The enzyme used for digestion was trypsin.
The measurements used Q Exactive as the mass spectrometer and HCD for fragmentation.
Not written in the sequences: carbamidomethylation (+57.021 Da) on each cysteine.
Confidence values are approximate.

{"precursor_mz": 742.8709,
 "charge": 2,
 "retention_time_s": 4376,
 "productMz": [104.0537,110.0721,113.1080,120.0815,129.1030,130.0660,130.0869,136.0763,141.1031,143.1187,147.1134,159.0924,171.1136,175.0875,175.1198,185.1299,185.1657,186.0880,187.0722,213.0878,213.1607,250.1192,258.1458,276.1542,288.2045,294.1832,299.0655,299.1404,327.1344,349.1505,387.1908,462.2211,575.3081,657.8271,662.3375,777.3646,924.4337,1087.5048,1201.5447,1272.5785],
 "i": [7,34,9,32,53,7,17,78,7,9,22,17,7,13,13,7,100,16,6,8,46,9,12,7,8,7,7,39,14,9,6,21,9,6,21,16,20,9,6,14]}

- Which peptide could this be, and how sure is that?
  VIANYFDSLGEEK (confidence 0.99)

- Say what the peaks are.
  y1 147.1134
y2 276.1542
y4 462.2211
y5 575.3081
y6 662.3375
y7 777.3646
y8 924.4337
y9 1087.5048
y10 1201.5447
y11 1272.5785
b2 213.1607
y1-H2O 129.1030
y1-NH3 130.0869
y2-H2O 258.1458
y3-H2O 387.1908
a2 185.1657
internal LG-CO 143.1187
internal LG 171.1136
internal IA 185.1299
internal AN 186.0880
internal GE 187.0722
internal ANY 349.1505
imm F 120.0815
imm Y 136.0763

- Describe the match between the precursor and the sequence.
  Since the calculated m/z is 742.8670, the error works out to +5.2 ppm.

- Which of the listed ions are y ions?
  y1, y2, y4, y5, y6, y7, y8, y9, y10 and y11.

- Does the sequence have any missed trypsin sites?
  The peptide contains none.

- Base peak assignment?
  Peak m/z 185.1657 -> a2: the first 2 residues (VI), charge 1+, minus CO.